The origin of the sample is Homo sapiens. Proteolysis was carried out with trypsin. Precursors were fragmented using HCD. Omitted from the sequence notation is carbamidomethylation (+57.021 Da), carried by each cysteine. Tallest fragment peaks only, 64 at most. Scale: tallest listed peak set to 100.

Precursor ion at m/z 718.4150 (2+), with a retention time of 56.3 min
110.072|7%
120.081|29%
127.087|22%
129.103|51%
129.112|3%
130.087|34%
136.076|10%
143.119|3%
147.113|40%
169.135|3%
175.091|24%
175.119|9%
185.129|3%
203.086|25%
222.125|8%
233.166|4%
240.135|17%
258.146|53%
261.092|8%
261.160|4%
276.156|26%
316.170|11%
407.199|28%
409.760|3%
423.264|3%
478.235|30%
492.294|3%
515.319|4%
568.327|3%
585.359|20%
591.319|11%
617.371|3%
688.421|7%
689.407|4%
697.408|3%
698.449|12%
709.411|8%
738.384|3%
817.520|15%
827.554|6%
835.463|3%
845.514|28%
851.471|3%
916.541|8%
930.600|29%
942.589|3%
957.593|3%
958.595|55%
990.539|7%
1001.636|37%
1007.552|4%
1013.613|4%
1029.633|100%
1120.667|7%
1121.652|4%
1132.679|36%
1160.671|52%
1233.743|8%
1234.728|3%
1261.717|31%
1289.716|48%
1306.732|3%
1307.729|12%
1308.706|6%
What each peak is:
* 147.113 = y1
* 276.156 = y2
* 407.199 = y3
* 478.235 = y4
* 591.319 = y5
* 738.384 = y6
* 851.471 = y7
* 1120.667 = y9
* 1233.743 = y10
* 617.371 = y10(2+)
* 203.086 = b2
* 316.170 = b3
* 585.359 = b5
* 845.514 = b7
* 958.595 = b8
* 1029.633 = b9
* 515.319 = b9(2+)
* 1160.671 = b10
* 1289.716 = b11
* 129.103 = y1-H2O
* 130.087 = y1-NH3
* 258.146 = y2-H2O
* 990.539 = y8-NH3
* 568.327 = b5-NH3
* 175.091 = a2
* 817.520 = a7
* 930.600 = a8
* 1001.636 = a9
* 1132.679 = a10
* 1261.717 = a11
* 709.411 = precursor-H2O(2+)
* 185.129 = internal LA
* 233.166 = internal LF-CO
* 261.092 = internal ME
* 261.160 = internal LF
* 120.081 = immonium F
Proposed sequence: AMLLRLFLAMEK
Confidence: 0.99
Alternative assignments: none
PTMs: none
Mass error: +4.4 ppm
Explained intensity: 83%
Bond coverage: 9 of 11
Source protein: Sphingosine kinase 1 (SPHK1, Q9NYA1)
Location: 297-308
Order not shown by the fragments: A1-M2, L4-R5